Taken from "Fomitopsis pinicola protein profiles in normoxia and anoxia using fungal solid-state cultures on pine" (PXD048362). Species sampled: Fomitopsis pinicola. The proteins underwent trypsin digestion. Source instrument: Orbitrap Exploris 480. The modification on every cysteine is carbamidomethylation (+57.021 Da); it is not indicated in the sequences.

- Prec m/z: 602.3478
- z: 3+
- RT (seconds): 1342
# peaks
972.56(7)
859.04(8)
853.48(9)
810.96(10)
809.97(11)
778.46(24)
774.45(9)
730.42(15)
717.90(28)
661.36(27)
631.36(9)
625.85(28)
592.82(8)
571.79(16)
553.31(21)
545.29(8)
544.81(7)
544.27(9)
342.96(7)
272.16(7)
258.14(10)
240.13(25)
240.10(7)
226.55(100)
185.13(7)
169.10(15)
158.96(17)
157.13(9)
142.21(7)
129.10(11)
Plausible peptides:
* VSAILASQKEPKPSPPR: near certain
Mods: none; Elemental formula: C80H137N23O24; Theoretical neutral mass: 1804.0207 Da; Precursor mass error: +0.5 ppm; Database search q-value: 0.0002; Source protein: Ribosomal eL28/Mak16 domain-containing protein (FOMPIDRAFT_1024274, S8E3R2); Protein positions: 116-132
Explained peaks: 157.13 int. AI-CO, 169.10 b2-H2O+, 185.13 int. AI, 240.13 b3-H2O+, 258.14 b3+, 272.16 int. SAI, 553.31 y5+, 625.85 y11++, 661.36 y12++, 717.90 y13++, 774.45 y14++, 778.46 y7+, 809.97 y15++, 853.48 y16++